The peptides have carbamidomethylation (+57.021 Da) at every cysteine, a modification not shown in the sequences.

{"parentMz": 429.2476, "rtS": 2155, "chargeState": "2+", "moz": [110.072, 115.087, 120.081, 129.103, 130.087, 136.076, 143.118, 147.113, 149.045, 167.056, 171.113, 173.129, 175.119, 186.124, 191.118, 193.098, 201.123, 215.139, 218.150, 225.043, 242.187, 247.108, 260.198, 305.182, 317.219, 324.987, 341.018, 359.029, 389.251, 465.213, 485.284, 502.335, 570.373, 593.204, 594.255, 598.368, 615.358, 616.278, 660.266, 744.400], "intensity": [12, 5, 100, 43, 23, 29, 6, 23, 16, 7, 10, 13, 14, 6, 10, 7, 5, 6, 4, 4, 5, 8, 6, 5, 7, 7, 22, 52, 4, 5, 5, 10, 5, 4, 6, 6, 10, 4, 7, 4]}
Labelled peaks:
  175.119 y1
  615.358 y6
  744.400 y7
  215.139 a2
Rank 1: LEAAAQVR
Probability correct: 40%
Other possibilities: LENVLNR, probability 25%; anything else, probability 35%
Another sequence also explains some of the peaks.
Precursor neutral mass: 856.481 Da

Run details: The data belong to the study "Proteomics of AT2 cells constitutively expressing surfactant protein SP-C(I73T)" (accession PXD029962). The sample is from Mus musculus. Proteomic comparison of isolated lung alveolar type 2 cells from postnatal day 21 mice. Mice carry the surfactant protein C I73T knock-in mutation, with or without AT2-specific Emc3 deletion, and are compared with controls. The aim is to see how Emc3 loss changes the proteome altered by the mutation. Sample details: strain: C57BL/6J; material: isolated lung alveolar type 2 cells; genotype: wild type (WT/CreERT). The digesting enzyme was trypsin. Acquired on Q Exactive HF with HCD.